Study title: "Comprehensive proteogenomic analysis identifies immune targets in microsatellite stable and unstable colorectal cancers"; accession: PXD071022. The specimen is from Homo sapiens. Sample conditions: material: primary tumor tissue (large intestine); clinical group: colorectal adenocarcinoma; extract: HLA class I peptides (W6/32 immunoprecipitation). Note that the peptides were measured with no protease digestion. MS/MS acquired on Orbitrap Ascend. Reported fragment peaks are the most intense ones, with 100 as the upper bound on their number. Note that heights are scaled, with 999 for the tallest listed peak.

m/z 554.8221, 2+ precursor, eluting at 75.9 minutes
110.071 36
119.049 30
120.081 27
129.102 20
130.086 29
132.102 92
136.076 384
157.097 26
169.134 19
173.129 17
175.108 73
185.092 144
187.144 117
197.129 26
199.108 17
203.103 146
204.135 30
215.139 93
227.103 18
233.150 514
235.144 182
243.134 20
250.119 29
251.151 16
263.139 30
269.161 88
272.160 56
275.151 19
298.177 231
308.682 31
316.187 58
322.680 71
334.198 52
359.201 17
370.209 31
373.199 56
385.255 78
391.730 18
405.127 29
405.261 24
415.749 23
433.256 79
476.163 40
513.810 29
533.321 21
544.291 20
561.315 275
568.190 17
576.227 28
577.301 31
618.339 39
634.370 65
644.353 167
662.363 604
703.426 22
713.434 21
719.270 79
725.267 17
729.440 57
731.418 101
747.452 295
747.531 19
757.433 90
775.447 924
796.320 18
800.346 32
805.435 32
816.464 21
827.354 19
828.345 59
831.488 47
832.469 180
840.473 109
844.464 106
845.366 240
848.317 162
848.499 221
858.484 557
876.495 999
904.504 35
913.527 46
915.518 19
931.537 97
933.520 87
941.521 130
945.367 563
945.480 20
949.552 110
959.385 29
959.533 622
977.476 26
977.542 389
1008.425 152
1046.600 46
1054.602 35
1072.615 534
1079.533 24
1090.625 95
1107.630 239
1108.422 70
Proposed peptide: RYLQTLTTI - 99%
Modifications: none | Precursor error: +0.8 ppm | Explained intensity: 58% | Bonds covered: 6 of 8 | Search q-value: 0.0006 | Species: Homo sapiens
What each peak is: y1 at 132.10, y2 at 233.15, y3 at 334.20, b3 at 433.26, b4 at 561.32, b5 at 662.36, b6 at 775.45, b7 at 876.50, b8 at 977.54, y2-H2O at 215.14, y3-H2O at 316.19, b4-NH3 at 544.29, b5-H2O at 644.35, b5-H2O^2 at 322.68, b6-H2O at 757.43, b7-H2O at 858.48, b8-H2O at 959.53, a3 at 405.26, a4 at 533.32, a5 at 634.37, a6 at 747.45, a7 at 848.50, a8 at 949.55, internal TT-CO at 175.11, internal TT-H2O at 185.09, internal TT at 203.10, imm(Y) at 136.08